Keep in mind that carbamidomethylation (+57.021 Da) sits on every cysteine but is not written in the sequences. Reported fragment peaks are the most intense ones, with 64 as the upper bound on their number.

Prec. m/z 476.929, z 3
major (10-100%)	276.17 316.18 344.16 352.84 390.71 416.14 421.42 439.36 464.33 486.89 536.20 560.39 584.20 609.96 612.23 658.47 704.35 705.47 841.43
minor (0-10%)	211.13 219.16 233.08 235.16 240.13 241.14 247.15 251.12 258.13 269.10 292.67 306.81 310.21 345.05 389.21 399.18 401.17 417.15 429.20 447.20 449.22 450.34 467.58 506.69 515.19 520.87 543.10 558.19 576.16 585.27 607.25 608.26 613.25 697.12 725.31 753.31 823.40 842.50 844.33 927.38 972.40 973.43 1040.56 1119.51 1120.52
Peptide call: LPVFMHPAFIEK
Conf.: high
Mods: none | Chemical formula: C70H105N15O15S | Explained intensity: 70% | Backbone bonds with an ion: 10 of 11 | From protein: Plipastatin synthase subunit D (ppsD, P94459)
Ion assignments: 276.17 [y2] | 389.21 [y3] | 536.20 [y4] | 607.25 [y5] | 704.35 [y6] | 352.84 [y6++] | 841.43 [y7] | 421.42 [y7++] | 972.40 [y8] | 486.89 [y8++] | 1119.51 [y9] | 560.39 [y9++] | 609.96 [y10++] | 658.47 [y11++] | 439.36 [y11+++] | 211.13 [b2] | 310.21 [b3] | 725.31 [b6] | 447.20 [b8++] | 1040.56 [b9] | 520.87 [b9++] | 258.13 [y2-H2O] | 344.16 [y6-NH3++ or y6-H2O++] | 608.26 [y5 M+1] | 705.47 [y6 M+1] | 842.50 [y7 M+1] | 1120.52 [y9 M+1]

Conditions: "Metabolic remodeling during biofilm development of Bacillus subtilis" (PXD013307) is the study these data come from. The sample is from Bacillus subtilis subsp. subtilis NCIB 3610 = ATCC 6051 = DSM 10. Experimental condition: strain: NCIB 3610; material: pellicle biofilm cells; time: 28 h. Protease: trypsin. Fragment ions were generated by HCD. The fragment scans are low resolution (about ±0.5 m/z).